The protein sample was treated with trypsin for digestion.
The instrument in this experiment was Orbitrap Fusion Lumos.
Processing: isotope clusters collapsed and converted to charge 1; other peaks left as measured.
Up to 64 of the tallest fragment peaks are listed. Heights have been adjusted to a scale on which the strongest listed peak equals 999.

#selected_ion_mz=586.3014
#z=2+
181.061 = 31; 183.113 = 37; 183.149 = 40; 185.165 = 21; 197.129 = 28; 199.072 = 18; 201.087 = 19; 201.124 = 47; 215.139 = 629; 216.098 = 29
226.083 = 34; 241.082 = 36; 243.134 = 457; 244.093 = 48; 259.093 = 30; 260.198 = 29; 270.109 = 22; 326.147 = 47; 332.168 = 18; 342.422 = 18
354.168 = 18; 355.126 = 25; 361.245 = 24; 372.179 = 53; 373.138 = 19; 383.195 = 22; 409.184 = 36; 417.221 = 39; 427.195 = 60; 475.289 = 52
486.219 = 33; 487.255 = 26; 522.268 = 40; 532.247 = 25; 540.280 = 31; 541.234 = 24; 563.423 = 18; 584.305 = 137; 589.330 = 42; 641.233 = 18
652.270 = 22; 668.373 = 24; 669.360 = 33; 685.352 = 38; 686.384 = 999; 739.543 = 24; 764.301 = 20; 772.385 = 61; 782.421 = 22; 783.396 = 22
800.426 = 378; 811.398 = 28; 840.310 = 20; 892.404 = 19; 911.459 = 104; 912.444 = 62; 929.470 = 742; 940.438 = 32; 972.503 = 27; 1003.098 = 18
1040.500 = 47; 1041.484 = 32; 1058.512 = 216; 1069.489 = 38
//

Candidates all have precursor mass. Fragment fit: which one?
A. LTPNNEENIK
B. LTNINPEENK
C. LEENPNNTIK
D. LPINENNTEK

LEENPNNTIK, option C. The matched b and y ions number 4 for A, 3 for B, 11 for C and 1 for D.

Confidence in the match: very strong
Assignments: y2+ 260.198 | y3+ 361.245 | y4+ 475.289 | y5+ 589.330 | y6+ 686.384 | y7+ 800.426 | y8+ 929.470 | y9+ 1058.512 | b2+ 243.134 | b3+ 372.179 | b4+ 486.219 | y6-H2O+ 668.373 | y6-NH3+ 669.360 | y7-H2O+ 782.421 | y7-NH3+ 783.396 | y8-H2O+ 911.459 | y8-NH3+ 912.444 | y9-H2O+ 1040.500 | y9-NH3+ 1041.484 | b3-H2O+ 354.168 | a2+ 215.139 | int(NT) 216.098 | int(EN-H2O) 226.083 | int(EE-H2O) 241.082 | int(EN) 244.093 | int(EE) 259.093 | int(NPN) 326.147 | int(EEN-H2O) 355.126 | int(EEN) 373.138 | int(PNNT) 427.195 | int(PNNTI) 540.280